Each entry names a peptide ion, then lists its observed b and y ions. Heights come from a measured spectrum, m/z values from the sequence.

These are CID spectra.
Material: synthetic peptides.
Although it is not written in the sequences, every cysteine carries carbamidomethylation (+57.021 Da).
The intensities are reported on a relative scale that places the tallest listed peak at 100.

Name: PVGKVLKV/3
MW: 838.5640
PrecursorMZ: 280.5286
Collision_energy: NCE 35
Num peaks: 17
118.086 7 y1
180.136 1 y3^2
191.626 12 b4^2
197.128 19 b2
229.670 60 y4^2
241.160 21 b5^2
246.181 9 y2
254.150 6 b3
293.718 2 y5^2
297.702 3 b6^2
322.229 61 y6^2
359.265 44 y3
361.750 48 b7^2
371.763 100 y7^2
382.245 25 b4
458.334 11 y4
643.450 1 y6

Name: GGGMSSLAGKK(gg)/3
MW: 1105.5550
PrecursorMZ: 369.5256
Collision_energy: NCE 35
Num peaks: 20
115.050 7 b2
172.072 5 b3
223.640 2 y3^2
259.158 9 y4^2
261.156 2 y1
303.112 10 b4
315.700 6 y5^2
359.216 12 y6^2
389.251 2 y2
390.144 3 b5
402.732 61 y7^2
423.711 2 b10^2
446.272 23 y3
468.253 10 y8^2
477.176 5 b6
496.763 100 y9^2
517.309 21 y4
525.274 2 y10^2
590.260 5 b7
630.393 3 y5

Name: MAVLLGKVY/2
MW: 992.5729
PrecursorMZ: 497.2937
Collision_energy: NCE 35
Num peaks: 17
182.081 17 y1
203.085 14 b2
281.150 10 y2
302.153 30 b3
396.255 7 y7^2
406.757 3 b8^2
409.245 6 y3
415.237 25 b4
466.266 100 y4
528.321 52 b5
579.350 43 y5
585.343 5 b6
692.434 38 y6
713.438 13 b7
791.503 18 y7
812.506 39 b8
862.540 3 y8